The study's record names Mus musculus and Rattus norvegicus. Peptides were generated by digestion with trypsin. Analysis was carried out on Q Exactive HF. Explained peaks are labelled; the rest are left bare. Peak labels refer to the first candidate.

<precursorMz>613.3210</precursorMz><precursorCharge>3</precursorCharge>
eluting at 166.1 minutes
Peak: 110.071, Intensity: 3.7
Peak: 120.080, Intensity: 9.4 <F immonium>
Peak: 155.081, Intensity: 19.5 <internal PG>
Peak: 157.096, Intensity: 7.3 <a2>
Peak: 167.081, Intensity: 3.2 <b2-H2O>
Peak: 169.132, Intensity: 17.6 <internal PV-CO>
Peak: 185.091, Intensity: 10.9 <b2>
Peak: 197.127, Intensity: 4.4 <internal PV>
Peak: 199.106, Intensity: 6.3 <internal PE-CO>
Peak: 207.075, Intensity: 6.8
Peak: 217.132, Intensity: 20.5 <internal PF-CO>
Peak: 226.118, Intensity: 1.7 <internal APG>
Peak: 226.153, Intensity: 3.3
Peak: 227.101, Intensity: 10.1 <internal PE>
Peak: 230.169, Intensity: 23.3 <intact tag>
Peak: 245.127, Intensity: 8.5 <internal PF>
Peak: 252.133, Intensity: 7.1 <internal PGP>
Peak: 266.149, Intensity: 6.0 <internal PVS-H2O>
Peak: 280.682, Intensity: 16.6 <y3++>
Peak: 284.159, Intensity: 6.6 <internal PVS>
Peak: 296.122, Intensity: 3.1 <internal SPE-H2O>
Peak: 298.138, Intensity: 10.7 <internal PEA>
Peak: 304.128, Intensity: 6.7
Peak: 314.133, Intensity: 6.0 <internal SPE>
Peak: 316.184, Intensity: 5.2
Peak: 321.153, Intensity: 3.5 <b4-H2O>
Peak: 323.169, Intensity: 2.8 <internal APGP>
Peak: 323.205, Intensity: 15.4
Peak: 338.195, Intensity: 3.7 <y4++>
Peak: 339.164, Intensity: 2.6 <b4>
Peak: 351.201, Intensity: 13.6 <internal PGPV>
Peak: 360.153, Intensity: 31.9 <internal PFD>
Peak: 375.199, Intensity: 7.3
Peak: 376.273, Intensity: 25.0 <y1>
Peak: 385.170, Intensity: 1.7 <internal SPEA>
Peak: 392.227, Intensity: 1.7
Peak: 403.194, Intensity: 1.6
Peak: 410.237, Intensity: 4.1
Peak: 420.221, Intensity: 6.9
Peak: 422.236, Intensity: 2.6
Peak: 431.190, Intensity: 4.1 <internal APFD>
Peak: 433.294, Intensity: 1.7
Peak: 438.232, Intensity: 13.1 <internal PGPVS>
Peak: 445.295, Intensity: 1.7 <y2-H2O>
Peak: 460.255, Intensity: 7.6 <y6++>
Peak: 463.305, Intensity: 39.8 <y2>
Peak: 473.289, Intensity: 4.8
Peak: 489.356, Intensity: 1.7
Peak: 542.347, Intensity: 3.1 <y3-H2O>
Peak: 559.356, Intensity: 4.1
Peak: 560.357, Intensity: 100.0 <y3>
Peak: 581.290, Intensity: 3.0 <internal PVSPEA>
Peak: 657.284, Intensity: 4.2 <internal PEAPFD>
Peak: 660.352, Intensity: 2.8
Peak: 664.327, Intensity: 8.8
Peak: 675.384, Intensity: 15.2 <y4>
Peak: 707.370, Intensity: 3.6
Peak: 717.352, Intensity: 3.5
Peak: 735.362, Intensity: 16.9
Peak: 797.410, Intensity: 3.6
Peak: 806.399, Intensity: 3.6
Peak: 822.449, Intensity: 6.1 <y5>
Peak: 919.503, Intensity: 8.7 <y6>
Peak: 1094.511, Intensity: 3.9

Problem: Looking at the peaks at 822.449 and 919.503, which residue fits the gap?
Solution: Subtraction gives 97.054, which matches the residue mass of proline (P) (97.053).

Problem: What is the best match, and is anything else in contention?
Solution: [+42.0106]-AAPGPVSPEAPFDPSK[+229.1629]
Estimated confidence: 95%
Other possibilities: none found

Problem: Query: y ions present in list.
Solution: y1, y2, y3, y4, y5 and y6.

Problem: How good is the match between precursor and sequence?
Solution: The calculated m/z comes out at 613.3226, for an error of -2.7 ppm.

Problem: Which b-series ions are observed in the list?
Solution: b2 and b4.

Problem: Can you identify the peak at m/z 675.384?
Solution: What appears at m/z 675.384 is y4, namely the last 4 residues (DPSK), charge 1+.